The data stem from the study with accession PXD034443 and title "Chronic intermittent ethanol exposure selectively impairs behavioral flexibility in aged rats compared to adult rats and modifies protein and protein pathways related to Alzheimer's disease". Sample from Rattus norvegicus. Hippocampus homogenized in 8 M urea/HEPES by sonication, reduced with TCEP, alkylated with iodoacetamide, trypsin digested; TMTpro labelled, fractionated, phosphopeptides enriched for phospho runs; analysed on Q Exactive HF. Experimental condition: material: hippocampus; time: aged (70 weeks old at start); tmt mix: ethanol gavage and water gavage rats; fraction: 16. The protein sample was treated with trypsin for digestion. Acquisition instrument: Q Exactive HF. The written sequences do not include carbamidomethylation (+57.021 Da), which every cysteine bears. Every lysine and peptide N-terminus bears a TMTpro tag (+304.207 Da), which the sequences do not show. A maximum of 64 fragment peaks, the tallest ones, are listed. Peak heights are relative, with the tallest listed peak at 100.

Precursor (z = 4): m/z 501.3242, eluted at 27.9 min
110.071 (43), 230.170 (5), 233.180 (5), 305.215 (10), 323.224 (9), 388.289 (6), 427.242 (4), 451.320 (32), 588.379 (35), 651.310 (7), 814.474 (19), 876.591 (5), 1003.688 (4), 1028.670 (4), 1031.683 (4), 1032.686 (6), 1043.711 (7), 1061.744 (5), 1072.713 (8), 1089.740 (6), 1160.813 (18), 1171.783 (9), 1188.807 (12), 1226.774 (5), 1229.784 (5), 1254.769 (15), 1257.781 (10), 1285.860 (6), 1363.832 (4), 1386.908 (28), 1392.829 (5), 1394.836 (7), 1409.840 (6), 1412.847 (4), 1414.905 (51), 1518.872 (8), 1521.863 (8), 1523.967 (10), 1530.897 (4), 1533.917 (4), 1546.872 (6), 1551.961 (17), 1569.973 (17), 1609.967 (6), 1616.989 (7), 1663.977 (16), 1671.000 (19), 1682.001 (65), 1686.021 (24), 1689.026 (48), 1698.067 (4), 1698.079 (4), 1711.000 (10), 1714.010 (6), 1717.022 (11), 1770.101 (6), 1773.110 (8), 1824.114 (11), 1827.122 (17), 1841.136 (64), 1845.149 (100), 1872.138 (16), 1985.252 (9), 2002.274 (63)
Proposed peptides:
#1 KRPVVPEHK - 99%
Mods: only the fixed ones | Explained intensity: 38% | Protein match: RCG36219 (Zc3h12b, A6IQ32) | Position in protein: 348-356 | Taxon: Rattus norvegicus | Measured neutral mass: 2001.268 Da
Fragment assignments:
110.071 43 imm H
230.170 5 n/a
233.180 5 n/a
305.215 10 whole tag
323.224 9 n/a
388.289 6 n/a
427.242 4 n/a
451.320 32 y1
588.379 35 y2
651.310 7 n/a
814.474 19 y4
876.591 5 b2-NH3
1003.688 4 n/a
1028.670 4 n/a
1031.683 4 n/a
1032.686 6 n/a
1043.711 7 n/a
1061.744 5 a4
1072.713 8 b4-NH3
1089.740 6 b4
1160.813 18 a5
1171.783 9 b5-NH3
1188.807 12 b5
1226.774 5 n/a
1229.784 5 n/a
1254.769 15 n/a
1257.781 10 n/a
1285.860 6 b6
1363.832 4 n/a
1386.908 28 a7
1392.829 5 n/a
1394.836 7 n/a
1409.840 6 n/a
1412.847 4 n/a
1414.905 51 b7
1518.872 8 n/a
1521.863 8 n/a
1523.967 10 a8
1530.897 4 n/a
1533.917 4 n/a
1546.872 6 n/a
1551.961 17 b8
1569.973 17 n/a
1609.967 6 n/a
1616.989 7 n/a
1663.977 16 n/a
1671.000 19 n/a
1682.001 65 n/a
1686.021 24 n/a
1689.026 48 n/a
1698.067 4 n/a
1698.079 4 n/a
1711.000 10 n/a
1714.010 6 n/a
1717.022 11 n/a
1770.101 6 n/a
1773.110 8 n/a
1824.114 11 n/a
1827.122 17 n/a
1841.136 64 n/a
1845.149 100 n/a
1872.138 16 n/a
1985.252 9 n/a
2002.274 63 precursor